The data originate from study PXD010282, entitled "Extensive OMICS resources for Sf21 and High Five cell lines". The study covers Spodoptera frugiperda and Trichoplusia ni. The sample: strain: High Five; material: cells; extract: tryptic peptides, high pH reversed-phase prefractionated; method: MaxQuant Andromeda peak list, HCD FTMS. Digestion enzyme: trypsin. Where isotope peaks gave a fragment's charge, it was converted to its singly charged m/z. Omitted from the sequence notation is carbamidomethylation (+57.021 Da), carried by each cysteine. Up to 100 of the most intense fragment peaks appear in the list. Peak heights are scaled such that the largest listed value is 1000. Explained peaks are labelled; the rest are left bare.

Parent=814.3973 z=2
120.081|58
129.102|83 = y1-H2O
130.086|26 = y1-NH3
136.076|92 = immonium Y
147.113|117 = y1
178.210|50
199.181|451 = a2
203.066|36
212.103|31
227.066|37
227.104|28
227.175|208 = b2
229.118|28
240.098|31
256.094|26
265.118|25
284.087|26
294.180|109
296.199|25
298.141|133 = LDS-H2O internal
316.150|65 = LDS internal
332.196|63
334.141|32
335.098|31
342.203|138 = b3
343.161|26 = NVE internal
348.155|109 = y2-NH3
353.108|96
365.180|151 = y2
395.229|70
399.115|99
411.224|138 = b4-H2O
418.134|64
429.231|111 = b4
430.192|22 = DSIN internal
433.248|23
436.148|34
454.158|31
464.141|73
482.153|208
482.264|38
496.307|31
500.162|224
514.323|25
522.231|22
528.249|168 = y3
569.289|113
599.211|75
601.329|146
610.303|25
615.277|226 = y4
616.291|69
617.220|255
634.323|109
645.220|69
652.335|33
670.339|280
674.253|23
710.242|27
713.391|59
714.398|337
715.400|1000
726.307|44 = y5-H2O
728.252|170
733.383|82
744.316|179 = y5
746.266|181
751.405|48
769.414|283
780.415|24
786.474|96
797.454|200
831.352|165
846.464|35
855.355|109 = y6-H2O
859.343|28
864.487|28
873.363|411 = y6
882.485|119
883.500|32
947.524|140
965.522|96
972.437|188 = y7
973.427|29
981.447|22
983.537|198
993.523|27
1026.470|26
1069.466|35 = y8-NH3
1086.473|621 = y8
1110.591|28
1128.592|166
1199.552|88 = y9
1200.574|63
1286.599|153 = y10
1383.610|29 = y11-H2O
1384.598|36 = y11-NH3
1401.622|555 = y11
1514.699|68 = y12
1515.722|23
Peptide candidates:
1. LLDSINVEESYW[Dioxidation]K: 90%
PTMs: dioxidation on W12; Elemental formula: C73H110N16O26; Mass error: +1.4 ppm; Bond coverage: 12 of 12; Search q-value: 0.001; Protein: Calcyclin-binding protein (LOC113492383, A0A7E5VBK1); Protein positions: 133-145; Species: Trichoplusia ni; Measured neutral mass: 1626.780 Da; Order not shown by the fragments: none